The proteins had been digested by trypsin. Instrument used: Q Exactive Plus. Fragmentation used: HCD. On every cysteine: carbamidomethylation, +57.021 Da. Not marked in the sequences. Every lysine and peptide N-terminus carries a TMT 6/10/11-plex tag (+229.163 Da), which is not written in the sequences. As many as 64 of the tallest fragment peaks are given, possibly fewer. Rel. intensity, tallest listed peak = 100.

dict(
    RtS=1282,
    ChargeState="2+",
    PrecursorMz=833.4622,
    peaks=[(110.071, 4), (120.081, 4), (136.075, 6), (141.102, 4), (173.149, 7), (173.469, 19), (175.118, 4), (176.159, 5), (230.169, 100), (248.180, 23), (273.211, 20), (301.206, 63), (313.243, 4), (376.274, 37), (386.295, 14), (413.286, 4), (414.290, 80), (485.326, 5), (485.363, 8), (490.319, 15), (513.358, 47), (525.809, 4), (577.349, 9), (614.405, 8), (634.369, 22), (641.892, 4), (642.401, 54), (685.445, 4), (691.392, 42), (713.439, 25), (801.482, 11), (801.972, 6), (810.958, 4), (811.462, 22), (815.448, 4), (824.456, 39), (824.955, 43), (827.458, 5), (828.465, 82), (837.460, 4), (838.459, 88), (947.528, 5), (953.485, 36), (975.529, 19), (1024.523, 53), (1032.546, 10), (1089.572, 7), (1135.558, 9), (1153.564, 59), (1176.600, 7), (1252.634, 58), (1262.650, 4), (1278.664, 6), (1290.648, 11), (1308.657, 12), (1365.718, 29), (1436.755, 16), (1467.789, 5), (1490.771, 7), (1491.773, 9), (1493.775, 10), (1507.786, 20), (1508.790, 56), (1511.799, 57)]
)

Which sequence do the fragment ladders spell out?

Precursor at m/z 833.4622 and 2+, hence neutral mass 1664.910 Da.

y series | from C-terminus | start H2O + H+ (19.018):
y1 376.274: +357.256 = K(+229.16)
y2 490.319: +114.045 = N
y3 577.349: +87.030 = S
y4 634.369: +57.020 = G
y5 691.392: +57.023 = G
y6 838.459: +147.067 = F
y7 953.485: +115.026 = D
y8 1024.523: +71.038 = A
y9 1153.564: +129.041 = E
y10 1252.634: +99.070 = V
y11 1365.718: +113.084 = L/I
What remains between the final y ion and the whole peptide (MH+)? 300.20 = A with the terminal +229.16

b series read N-terminus first; origin at a proton (1.007):
b1 301.206: +300.199 = A with the terminal +229.16
b2 414.290: +113.084 = L/I
b3 513.358: +99.068 = V
b4 642.401: +129.043 = E
b5 713.439: +71.038 = A
b6 828.465: +115.026 = D
b7 975.529: +147.064 = F
b8 1032.546: +57.017 = G
b9 1089.572: +57.026 = G
b10 1176.600: +87.028 = S
b11 1290.648: +114.048 = N
From the final b ion to the whole peptide (MH+ minus water): 357.26 = K(+229.16)

Match = AIVEADFGGSNK, mass (calc.) = 1664.914 Da. These steps cannot tell L from I.

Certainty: almost certain
Peaks accounted for: {"tag ion": 230.17, "y6": 838.46, "b6": 828.47, "b2": 414.29, "b1": 301.21, "y9": 1153.56, "y10": 1252.63, "b4": 642.40, "y8": 1024.52, "b3": 513.36, "precursor-NH3++": 824.96, "y5": 691.39, "precursor-H2O++": 824.46, "y1": 376.27, "y7": 953.49, "y11": 1365.72, "b5": 713.44, "y4": 634.37, "a1": 273.21, "b7": 975.53, "y2": 490.32, "a2": 386.30, "b11": 1290.65, "b8": 1032.55, "y9-H2O": 1135.56, "y3": 577.35, "a3": 485.36, "a4": 614.41, "b10": 1176.60, "b9": 1089.57, "a11": 1262.65, "a5": 685.45, "F immonium": 120.08}